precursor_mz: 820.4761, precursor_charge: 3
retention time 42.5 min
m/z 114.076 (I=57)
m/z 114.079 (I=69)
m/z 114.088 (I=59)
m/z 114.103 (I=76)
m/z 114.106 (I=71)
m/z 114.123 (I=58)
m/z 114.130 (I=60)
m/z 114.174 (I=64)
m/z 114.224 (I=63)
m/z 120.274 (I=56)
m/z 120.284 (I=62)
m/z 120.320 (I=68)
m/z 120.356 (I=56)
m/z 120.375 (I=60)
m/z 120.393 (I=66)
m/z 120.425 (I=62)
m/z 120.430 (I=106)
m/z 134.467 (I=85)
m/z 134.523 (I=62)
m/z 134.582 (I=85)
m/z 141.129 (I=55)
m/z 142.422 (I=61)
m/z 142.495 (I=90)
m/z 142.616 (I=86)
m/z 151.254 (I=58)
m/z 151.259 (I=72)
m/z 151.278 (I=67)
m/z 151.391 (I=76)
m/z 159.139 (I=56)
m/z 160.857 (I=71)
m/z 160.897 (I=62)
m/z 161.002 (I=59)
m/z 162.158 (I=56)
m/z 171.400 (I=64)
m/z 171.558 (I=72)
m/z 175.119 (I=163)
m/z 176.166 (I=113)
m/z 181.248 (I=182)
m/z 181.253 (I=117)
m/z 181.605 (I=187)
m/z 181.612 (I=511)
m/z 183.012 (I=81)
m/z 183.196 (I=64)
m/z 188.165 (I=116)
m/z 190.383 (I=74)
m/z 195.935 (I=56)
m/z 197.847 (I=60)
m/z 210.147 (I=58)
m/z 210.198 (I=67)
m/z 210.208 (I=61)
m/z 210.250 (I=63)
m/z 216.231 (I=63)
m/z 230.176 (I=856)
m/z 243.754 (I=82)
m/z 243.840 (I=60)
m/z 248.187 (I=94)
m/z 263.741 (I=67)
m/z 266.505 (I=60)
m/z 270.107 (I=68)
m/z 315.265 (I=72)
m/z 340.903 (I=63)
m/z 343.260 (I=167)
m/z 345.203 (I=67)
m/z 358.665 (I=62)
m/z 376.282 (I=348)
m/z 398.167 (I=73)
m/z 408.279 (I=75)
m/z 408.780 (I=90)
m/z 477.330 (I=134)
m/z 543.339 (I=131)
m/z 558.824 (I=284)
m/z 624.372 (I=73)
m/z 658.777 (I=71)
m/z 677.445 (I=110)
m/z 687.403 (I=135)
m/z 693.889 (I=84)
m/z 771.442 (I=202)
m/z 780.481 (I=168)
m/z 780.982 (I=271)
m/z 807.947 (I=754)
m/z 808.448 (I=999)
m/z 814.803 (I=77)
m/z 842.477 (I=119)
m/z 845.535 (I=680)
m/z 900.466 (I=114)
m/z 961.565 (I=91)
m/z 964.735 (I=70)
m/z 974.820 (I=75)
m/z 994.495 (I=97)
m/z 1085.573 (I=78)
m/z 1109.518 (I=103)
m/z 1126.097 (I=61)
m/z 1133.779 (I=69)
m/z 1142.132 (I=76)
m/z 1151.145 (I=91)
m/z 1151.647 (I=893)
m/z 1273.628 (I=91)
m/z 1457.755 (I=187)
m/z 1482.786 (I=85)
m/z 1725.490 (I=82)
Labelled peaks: y(1) 376.282; y(2) 477.330; y(4) 677.445; y(6) 845.535; y(10)++ 780.481; b(1) 343.260; b(3) 543.339; b(7) 900.466; b(9)++ 693.889; b(11)++ 807.947; a(1) 315.265; precursor-NH3+++ 814.803; y(10)++ 13C 780.982; b(11)++ 13C 808.448
Proposed peptide: [TMT6plex]-LAEGNADEK[TMT6plex]LDPASLTK[TMT6plex]
P(correct): 0.99
Modifications: a TMT 6/10/11-plex tag on the N-terminus, a TMT 6/10/11-plex tag on K9 and a TMT 6/10/11-plex tag on K17
Molecular formula: C99[13C]12H186N23[15N]3O35
Error: +7.2 ppm
Intensity explained: 31%
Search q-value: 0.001
From protein: D-alanyl-D-alanine carboxypeptidase DacC (dacC, P08506)
Order taken from the database: A2-E3, G4-D7, E8-K9, L10-D11, P12-A13, S14-L15

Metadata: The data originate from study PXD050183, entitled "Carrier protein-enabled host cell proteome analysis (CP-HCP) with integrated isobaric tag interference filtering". The material is from Escherichia coli. The study tests how a high-abundance recombinant protein (BSA) interferes with quantification of E. coli host cell proteins in TMT-multiplexed carrier-proteome experiments. It compares MS2 and MS3 (SPS with real-time search) acquisition methods and introduces an interference detection channel to flag co-isolation and co-fragmentation. Conditions of this sample: strain: DH5-alpha; material: cell lysate digest; medium: LB broth. Protein cleavage by trypsin. Mass spectrometer: Orbitrap Fusion. Fragmentation method: HCD.